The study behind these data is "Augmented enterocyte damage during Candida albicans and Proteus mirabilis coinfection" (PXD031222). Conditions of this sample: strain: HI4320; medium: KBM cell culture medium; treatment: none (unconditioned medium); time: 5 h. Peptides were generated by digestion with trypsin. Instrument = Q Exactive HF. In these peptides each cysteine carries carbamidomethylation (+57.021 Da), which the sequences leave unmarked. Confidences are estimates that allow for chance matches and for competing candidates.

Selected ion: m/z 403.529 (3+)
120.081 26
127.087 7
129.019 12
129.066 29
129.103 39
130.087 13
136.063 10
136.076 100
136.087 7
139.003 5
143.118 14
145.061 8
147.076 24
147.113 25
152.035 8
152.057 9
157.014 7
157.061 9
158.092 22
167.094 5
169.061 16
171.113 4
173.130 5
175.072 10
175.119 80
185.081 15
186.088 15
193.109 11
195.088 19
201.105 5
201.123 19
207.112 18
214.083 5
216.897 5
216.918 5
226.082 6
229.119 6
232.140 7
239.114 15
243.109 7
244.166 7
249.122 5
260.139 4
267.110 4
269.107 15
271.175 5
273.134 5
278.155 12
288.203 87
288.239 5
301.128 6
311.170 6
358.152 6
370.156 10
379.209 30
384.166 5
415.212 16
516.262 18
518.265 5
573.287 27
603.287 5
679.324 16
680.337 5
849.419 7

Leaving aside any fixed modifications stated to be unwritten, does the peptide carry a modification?
None.

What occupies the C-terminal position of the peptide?
Lysine (K)

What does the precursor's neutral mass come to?
With 1.00728 as the proton mass, (m/z − 1.00728) × 3 = 1207.565 Da.

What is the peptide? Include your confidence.
SSGQGLYTHMK
Posterior probability: 0.99

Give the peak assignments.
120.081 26 ?
127.087 7 ?
129.019 12 ?
129.066 29 ?
129.103 39 y1-H2O
130.087 13 y1-NH3
136.063 10 ?
136.076 100 imm. Y
136.087 7 ?
139.003 5 ?
143.118 14 ?
145.061 8 ?
147.076 24 a2
147.113 25 y1
152.035 8 ?
152.057 9 ?
157.014 7 ?
157.061 9 b2-H2O
158.092 22 ?
167.094 5 ?
169.061 16 ?
171.113 4 ?
173.130 5 ?
175.072 10 b2
175.119 80 ?
185.081 15 ?
186.088 15 ?
193.109 11 ?
195.088 19 ?
201.105 5 ?
201.123 19 ?
207.112 18 ?
214.083 5 b3-H2O
216.897 5 ?
216.918 5 ?
226.082 6 ?
229.119 6 ?
232.140 7 ?
239.114 15 ?
243.109 7 int GQG
244.166 7 ?
249.122 5 ?
260.139 4 ?
267.110 4 ?
269.107 15 ?
271.175 5 ?
273.134 5 ?
278.155 12 y2
288.203 87 ?
288.239 5 ?
301.128 6 ?
311.170 6 ?
358.152 6 ?
370.156 10 int THM
379.209 30 ?
384.166 5 ?
415.212 16 y3
516.262 18 y4
518.265 5 ?
573.287 27 ?
603.287 5 ?
679.324 16 y5
680.337 5 ?
849.419 7 y7

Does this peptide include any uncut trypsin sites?
No site was missed.

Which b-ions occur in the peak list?
b2.